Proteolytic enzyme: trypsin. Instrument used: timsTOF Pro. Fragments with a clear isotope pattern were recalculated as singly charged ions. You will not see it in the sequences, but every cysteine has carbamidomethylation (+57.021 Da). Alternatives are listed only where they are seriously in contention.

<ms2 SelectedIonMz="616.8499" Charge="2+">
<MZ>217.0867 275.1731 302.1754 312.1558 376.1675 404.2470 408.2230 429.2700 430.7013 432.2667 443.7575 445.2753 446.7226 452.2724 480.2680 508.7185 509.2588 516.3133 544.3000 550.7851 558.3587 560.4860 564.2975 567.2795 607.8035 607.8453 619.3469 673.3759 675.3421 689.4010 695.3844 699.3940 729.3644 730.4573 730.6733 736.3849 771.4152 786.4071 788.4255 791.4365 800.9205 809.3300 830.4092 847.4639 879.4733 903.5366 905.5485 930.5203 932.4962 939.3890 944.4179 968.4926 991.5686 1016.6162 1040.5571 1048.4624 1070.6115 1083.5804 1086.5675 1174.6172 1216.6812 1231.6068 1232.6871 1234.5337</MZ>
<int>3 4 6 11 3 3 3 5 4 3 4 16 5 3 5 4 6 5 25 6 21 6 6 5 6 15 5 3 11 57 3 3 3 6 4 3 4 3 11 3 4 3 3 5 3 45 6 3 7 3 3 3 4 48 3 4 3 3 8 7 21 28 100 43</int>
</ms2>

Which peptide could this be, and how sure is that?
DTIK[hydroxyisobutyryl]MLGLQK
Confidence: 90%

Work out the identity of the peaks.
y2 = 275.1731, a3 = 302.1754, b3-18 = 312.1558, internal TIK[hydroxyisobutyryl] = 429.2700, y7-17^2 = 443.7575, y4 = 445.2753, y7^2 = 452.2724, b4 = 544.3000, y5 = 558.3587, precursor-18^2 = 607.8453, b5 = 675.3421, y6 = 689.4010, b6 = 788.4255, y7 = 903.5366, y8 = 1016.6162